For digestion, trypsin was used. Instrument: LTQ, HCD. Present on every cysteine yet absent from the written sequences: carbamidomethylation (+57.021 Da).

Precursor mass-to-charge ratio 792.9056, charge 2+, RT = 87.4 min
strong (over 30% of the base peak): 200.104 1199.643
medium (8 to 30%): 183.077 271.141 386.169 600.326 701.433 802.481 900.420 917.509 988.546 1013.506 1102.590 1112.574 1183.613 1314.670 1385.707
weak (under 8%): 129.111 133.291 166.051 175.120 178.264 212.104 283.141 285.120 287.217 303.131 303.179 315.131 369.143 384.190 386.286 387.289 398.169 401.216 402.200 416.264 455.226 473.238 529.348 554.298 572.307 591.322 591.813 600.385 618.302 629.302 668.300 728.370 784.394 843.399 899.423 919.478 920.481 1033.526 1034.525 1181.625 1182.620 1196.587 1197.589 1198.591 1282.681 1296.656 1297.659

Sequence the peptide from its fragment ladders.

Given a precursor m/z of 792.9056 and a charge of 2+, the neutral mass equals 1583.797 Da.

The y ladder begins at 19.018 (water plus a proton) and is read from the C-terminus:
y1 175.120: +156.102 = R
y2 303.179: +128.059 = Q
y3 416.264: +113.085 = L/I
y4 529.348: +113.084 = L/I
y5 600.385: +71.037 = A
y6 701.433: +101.048 = T
y7 802.481: +101.048 = T
y8 917.509: +115.028 = D
y9 988.546: +71.037 = A
y10 1102.590: +114.044 = N
y11 1199.643: +97.053 = P
y12 1314.670: +115.027 = D
y13 1385.707: +71.037 = A
MH+ exceeds the last y ion by 199.10, corresponding to a mass that would fit A + Q

The b ions, taken from the N-terminus, build up from a proton (1.007):
b2 200.104: +199.097 = a mass that would fit A + Q
b3 271.141: +71.037 = A
b4 386.169: +115.028 = D
b? 668.300: +282.131 = a gap, not read here

These steps get as far as [199.097 Da]ADPNADTTALLQR, leaving the gaps open. L stands for leucine or isoleucine, which have the same mass.

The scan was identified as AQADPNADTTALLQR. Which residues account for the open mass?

- AQ: calculated 199.096, observed 199.097
Whole peptide: calculated 1583.790 Da, measured 1583.797.

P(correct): 0.99
Explained peaks: 175.120: y1 | 303.179: y2 | 416.264: y3 | 529.348: y4 | 600.385: y5 | 701.433: y6 | 802.481: y7 | 917.509: y8 | 988.546: y9 | 1102.590: y10 | 1199.643: y11 | 600.326: y11(2+) | 1314.670: y12 | 1385.707: y13 | 200.104: b2 | 271.141: b3 | 386.169: b4 | 668.300: b7 | 1181.625: y11-H2O | 1182.620: y11-NH3 | 591.322: y11-H2O(2+) | 591.813: y11-NH3(2+) | 1296.656: y12-H2O | 183.077: b2-NH3 | 369.143: b4-NH3 | 784.394: parent-NH3(2+) | 212.104: int. PN | 283.141: int. PNA | 315.131: int. QAD | 398.169: int. ADPN